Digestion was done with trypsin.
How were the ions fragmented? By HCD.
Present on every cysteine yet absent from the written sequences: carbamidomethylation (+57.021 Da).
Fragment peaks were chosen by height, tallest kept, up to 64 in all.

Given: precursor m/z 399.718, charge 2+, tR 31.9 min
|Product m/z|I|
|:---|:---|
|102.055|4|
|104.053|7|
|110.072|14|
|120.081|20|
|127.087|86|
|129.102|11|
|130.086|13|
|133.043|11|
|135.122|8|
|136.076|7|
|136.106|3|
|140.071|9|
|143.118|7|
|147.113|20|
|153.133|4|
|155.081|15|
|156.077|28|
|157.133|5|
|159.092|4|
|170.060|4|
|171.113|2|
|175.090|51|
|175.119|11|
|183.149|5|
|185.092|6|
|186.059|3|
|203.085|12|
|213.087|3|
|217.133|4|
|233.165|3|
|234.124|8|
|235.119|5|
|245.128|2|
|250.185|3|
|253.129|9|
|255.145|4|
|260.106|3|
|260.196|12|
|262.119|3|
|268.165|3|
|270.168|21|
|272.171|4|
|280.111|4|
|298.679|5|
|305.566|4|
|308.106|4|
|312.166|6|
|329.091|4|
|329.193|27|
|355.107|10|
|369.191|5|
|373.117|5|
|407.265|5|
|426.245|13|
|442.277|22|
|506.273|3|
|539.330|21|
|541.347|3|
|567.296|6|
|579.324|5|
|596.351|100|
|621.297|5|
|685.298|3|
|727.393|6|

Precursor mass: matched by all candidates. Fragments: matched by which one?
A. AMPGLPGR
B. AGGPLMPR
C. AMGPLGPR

Best fit: C
b and y ions matched to peaks: 8 for A, 3 for B and 11 for C.

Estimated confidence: confident, 99%
Assignments: immonium M at 104.053, internal-GP-CO at 127.087, internal-LG-CO at 143.118, internal-GP at 155.081, internal-LG at 171.113, a2 at 175.090, y1 at 175.119, b2 at 203.085, y2-NH3 at 255.145, b3 at 260.106, internal-GPL at 268.165, y5^2 at 270.168, y2 at 272.171, y6^2 at 298.679, y3-NH3 at 312.166, y3 at 329.193, y4 at 442.277, y5 at 539.330, y6-NH3 at 579.324, y6 at 596.351, y7 at 727.393